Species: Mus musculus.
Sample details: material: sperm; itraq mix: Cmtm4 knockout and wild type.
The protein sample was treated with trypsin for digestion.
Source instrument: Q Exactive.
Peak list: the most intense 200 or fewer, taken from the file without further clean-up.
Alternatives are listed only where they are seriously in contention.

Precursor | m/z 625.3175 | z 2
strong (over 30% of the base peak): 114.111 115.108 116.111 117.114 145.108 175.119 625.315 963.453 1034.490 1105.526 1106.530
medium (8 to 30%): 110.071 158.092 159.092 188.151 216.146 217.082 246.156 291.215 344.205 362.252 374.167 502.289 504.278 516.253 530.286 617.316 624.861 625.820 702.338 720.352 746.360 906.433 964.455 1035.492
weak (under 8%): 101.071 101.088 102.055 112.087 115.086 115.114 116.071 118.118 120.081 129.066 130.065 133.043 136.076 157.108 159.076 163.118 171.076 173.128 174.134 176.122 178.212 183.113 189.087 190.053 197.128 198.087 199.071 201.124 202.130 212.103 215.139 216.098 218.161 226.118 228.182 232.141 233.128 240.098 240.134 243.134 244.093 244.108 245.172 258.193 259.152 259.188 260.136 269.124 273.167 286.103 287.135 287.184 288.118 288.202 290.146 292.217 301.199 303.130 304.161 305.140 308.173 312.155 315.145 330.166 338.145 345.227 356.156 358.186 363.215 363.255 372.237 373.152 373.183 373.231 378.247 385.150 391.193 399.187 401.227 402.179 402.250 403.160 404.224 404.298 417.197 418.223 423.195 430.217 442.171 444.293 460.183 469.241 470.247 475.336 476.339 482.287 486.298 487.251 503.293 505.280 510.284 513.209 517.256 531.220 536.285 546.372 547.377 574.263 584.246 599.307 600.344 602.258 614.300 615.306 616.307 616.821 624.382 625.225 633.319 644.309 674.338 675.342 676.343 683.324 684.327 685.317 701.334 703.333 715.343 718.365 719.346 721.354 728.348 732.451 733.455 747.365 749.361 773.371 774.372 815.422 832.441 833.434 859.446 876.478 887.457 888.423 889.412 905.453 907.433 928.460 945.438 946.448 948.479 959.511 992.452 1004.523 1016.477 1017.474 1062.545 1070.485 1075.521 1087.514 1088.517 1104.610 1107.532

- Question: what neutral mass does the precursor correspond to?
  The calculation (m/z − 1.00728) × 2 returns 1248.620 Da.

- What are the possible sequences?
  1. [+144.1021]-AAGWSELSER (confidence 0.99)

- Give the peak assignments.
  101.07 [internal AG-CO] | 102.06 [imm(E)] | 112.09 [imm(R-NH3)] | 114.11 [reporter ion] | 115.11 [reporter ion] | 115.11 [reporter ion] | 116.11 [reporter ion] | 117.11 [reporter ion] | 118.12 [reporter ion iso1] | 129.07 [internal AG] | 145.11 [tag ion] | 157.11 [y1-H2O] | 158.09 [y1-NH3] | 159.09 [imm(W)] | 173.13 [internal LS-CO] | 175.12 [y1] | 176.12 [y1 iso1] | 183.11 [internal LS-H2O] | 188.15 [a1] | 189.09 [internal SE-CO] | 199.07 [internal SE-H2O] | 201.12 [internal LS] | 215.14 [internal EL-CO] | 216.15 [b1] | 217.08 [internal SE] | 243.13 [internal EL] | 244.11 [internal GW] | 259.19 [a2] | 287.14 [y2-NH3] | 287.18 [b2] | 304.16 [y2] | 312.16 [internal SEL-H2O] | 315.15 [internal AGW] | 330.17 [internal SEL] | 344.21 [b3] | 373.18 [y3-H2O] | 374.17 [y3-NH3] | 385.15 [internal WSE-H2O] | 391.19 [y3] | 402.18 [internal AGWS] | 403.16 [internal WSE] | 417.20 [internal SELS] | 460.18 [internal GWSE] | 487.25 [y4-NH3] | 502.29 [a4] | 503.29 [a4 iso1] | 504.28 [y4] | 505.28 [y4 iso1] | 530.29 [b4] | 599.31 [b5-H2O] | 615.31 [y5-H2O] | 616.31 [precursor-H2O^2+] | 617.32 [b5] | 625.32 [precursor^2+] | 625.82 [precursor^2+ iso1] | 633.32 [y5] | 702.34 [y6-H2O] | 718.37 [a6] | 720.35 [y6] | 721.35 [y6 iso1] | 728.35 [b6-H2O] | 746.36 [b6] | 747.37 [b6 iso1] | 859.45 [b7] | 888.42 [y7-H2O] | 889.41 [y7-NH3] | 906.43 [y7] | 907.43 [y7 iso1] | 928.46 [b8-H2O] | 945.44 [y8-H2O] | 946.45 [y8-H2O iso1] | 963.45 [y8] | 964.46 [y8 iso1] | 1016.48 [y9-H2O] | 1017.47 [y9-H2O iso1] | 1034.49 [y9] | 1035.49 [y9 iso1] | 1075.52 [b9]

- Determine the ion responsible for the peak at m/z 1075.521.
  The signal at m/z 1075.521 is annotated b9: the first 9 residues (AAGWSELSE), charge 1+.

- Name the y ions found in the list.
  y1, y2, y3, y4, y5, y6, y7, y8 and y9.